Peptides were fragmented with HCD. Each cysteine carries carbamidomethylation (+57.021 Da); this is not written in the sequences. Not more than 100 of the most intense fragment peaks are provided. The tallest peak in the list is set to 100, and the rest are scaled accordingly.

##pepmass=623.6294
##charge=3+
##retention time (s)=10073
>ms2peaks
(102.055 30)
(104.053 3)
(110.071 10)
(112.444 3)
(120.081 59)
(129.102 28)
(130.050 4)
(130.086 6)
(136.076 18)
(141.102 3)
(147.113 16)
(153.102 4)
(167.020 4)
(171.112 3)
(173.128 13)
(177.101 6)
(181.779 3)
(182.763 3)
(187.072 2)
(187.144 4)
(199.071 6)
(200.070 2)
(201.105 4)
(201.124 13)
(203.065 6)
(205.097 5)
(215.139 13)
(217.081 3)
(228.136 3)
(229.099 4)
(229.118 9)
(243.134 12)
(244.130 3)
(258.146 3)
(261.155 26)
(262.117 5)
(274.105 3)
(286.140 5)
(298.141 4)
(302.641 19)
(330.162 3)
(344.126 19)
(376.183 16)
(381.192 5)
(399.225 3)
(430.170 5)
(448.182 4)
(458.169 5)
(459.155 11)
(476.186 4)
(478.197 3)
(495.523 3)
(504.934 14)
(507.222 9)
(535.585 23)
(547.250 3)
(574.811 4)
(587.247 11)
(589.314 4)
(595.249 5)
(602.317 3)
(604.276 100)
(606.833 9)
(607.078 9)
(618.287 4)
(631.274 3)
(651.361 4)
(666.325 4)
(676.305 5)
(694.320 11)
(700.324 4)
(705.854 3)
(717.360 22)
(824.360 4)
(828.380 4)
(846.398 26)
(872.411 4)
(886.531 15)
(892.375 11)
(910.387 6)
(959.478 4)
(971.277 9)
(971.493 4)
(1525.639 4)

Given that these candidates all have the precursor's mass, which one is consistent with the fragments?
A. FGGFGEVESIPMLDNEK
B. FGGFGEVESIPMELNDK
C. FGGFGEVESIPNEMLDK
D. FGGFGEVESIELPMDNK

Chosen: D (FGGFGEVESIELPMDNK).

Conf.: 99%
Peak identities: {"102.055": "Imm-E", "104.053": "Imm-M", "120.081": "Imm-F", "129.102": "y1-H2O", "130.086": "y1-NH3", "147.113": "y1", "173.128": "SI-CO internal", "177.101": "a2", "187.072": "GE internal", "199.071": "ES-H2O internal", "201.105": "PM-CO internal", "201.124": "SI internal", "205.097": "b2", "215.139": "IE-CO internal", "217.081": "ES internal", "229.099": "PM internal", "229.118": "EV internal", "243.134": "IE internal", "244.130": "y2-NH3", "261.155": "y2", "262.117": "b3", "286.140": "GEV internal", "302.641": "y5^2+", "344.126": "PMD internal", "376.183": "y3", "458.169": "PMDN internal", "507.222": "y4", "587.247": "y5-NH3", "595.249": "b6", "604.276": "y5", "666.325": "a7", "676.305": "b7-H2O", "694.320": "b7", "700.324": "y6-NH3", "717.360": "y6", "828.380": "y7-H2O", "846.398": "y7", "892.375": "b9-H2O", "910.387": "b9", "959.478": "y8"}